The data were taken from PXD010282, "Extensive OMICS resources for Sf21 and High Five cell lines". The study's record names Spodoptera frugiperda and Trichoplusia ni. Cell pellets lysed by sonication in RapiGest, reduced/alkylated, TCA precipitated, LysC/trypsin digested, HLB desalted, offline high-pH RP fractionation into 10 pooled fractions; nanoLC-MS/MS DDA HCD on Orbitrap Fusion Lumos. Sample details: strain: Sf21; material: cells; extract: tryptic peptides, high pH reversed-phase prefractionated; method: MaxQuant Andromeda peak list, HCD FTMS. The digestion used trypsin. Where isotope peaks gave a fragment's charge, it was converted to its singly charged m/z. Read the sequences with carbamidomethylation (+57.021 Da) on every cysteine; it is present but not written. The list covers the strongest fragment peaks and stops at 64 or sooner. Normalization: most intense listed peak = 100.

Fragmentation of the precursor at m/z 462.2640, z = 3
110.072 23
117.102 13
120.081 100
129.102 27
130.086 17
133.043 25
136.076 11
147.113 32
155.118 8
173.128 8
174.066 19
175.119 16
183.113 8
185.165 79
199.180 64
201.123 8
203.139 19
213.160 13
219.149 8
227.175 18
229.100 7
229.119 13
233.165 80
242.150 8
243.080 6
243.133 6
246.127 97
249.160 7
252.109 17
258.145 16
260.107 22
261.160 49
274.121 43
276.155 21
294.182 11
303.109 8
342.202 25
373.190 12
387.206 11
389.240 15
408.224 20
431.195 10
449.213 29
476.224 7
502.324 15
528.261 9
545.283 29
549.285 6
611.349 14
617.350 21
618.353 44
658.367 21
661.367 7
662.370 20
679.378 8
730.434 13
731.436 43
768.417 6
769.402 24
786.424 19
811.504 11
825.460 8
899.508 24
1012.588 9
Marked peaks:
147.113	y1
294.182	y2
408.224	y3
545.283	y4
658.367	y5
786.424	y6
899.508	y7
1012.588	y8
213.160	b2
373.190	b3
129.102	y1-H2O
130.086	y1-NH3
528.261	y4-NH3
769.402	y6-NH3
185.165	a2
387.206	int(CLI)
110.072	immonium H
120.081	immonium F
133.043	immonium C(cam)
Sequence: IVCLIQLHNFK
P(correct): 0.99
Mods: only the fixed ones
Chemical formula: C64H105N17O15S
Monoisotopic mass: 1383.7697 Da
Matched intensity: 36%
Bonds covered: 9 of 10
Precursor neutral mass: 1383.770 Da
Order not fixed by the main ion series: I1-V2